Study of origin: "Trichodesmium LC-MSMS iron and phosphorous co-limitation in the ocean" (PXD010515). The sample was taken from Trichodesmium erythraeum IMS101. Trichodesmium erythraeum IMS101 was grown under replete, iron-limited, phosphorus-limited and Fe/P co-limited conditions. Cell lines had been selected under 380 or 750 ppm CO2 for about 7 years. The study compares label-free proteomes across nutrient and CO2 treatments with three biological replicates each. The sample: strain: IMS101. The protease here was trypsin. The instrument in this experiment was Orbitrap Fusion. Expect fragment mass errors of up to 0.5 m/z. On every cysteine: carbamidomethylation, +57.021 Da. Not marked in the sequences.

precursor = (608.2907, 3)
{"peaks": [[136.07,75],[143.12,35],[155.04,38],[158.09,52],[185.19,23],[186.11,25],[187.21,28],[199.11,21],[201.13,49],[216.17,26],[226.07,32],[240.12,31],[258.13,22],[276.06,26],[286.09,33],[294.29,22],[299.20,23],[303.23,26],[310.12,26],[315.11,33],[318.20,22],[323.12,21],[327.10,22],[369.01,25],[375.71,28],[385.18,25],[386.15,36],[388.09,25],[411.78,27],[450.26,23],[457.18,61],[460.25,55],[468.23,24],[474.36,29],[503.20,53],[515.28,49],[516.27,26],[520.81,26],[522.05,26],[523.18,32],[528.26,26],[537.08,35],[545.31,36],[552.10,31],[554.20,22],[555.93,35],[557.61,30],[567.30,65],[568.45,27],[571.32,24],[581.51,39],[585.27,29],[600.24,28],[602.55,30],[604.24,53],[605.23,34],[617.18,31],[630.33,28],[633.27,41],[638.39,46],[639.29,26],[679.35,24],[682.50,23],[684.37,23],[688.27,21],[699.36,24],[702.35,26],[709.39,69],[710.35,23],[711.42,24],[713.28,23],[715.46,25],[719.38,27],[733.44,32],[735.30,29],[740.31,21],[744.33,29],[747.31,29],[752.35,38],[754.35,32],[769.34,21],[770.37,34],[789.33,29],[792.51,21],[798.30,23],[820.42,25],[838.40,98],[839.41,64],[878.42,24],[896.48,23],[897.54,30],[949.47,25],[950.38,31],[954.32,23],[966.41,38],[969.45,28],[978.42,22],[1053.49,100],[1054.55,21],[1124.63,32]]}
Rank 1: NAEAANQASQEAATYGVK
Assignment confidence: high, 99%
Molecular formula: C75H119N23O30; Theoretical neutral mass: 1821.8493 Da; Error: +0.5 ppm; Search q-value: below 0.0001; Organism: Trichodesmium erythraeum; Precursor neutral mass: 1821.850 Da
Annotated peaks:
y10 1053.49
y8 838.40
immonium Y 136.07
y7 709.39
y5 567.30
y8+i 839.41
b5 457.18
a2 158.09
y6 638.39
y9 966.41
b4 386.15
b8 770.37
b3 315.11
y11 1124.63
b11^2 557.61
parent-18^3 602.55
b16^2 789.33
y14^2 719.38
y5+i 568.45
y3 303.23
y8-18 820.42
b2 186.11
y9-17 949.47
b14^2 679.35
b6 571.32
b7 699.36
y7+i 710.35
y10+i 1054.55